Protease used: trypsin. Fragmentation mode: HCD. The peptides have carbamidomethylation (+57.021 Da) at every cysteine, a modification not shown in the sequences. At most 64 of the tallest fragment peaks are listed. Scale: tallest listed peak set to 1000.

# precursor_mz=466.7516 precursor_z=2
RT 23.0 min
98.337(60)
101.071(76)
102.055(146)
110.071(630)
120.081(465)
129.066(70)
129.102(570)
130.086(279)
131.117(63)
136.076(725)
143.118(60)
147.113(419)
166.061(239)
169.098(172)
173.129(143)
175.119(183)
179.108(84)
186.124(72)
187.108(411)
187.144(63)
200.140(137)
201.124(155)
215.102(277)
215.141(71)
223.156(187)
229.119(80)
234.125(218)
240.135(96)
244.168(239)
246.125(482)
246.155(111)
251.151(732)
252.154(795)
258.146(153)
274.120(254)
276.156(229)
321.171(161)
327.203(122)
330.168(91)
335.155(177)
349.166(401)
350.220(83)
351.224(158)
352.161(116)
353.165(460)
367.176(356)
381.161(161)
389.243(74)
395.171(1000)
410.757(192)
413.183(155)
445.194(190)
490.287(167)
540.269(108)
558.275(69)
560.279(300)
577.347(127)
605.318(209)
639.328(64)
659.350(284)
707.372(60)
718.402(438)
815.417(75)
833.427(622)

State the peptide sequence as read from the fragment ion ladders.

Precursor at m/z 466.7516 and 2+, hence neutral mass 931.489 Da.

The y ions, taken from the C-terminus, build up from water plus a proton (19.018):
y1 147.113: +128.095 = K
y2 276.156: +129.043 = E
y3 389.243: +113.087 = L/I
y4 490.287: +101.044 = T
y5 605.318: +115.031 = D
y6 718.402: +113.084 = L/I
y7 833.427: +115.025 = D
Gap from the last y ion to MH+: 99.07 = V

VDLDTIEK, calculated mass 931.486 Da, is the peptide that was matched. Caveat: nothing in these steps tells L from I.

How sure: 99%
Assignments:
| m/z | ion |
|---|---|
| 147.11 | y1+ |
| 276.16 | y2+ |
| 389.24 | y3+ |
| 490.29 | y4+ |
| 605.32 | y5+ |
| 718.40 | y6+ |
| 833.43 | y7+ |
| 215.10 | b2+ |
| 129.10 | y1-H2O+ |
| 130.09 | y1-NH3+ |
| 258.15 | y2-H2O+ |
| 815.42 | y7-H2O+ |
| 187.11 | a2+ |
| 330.17 | int(LDT) |
| 445.19 | int(DLDT) |
| 102.06 | imm. E |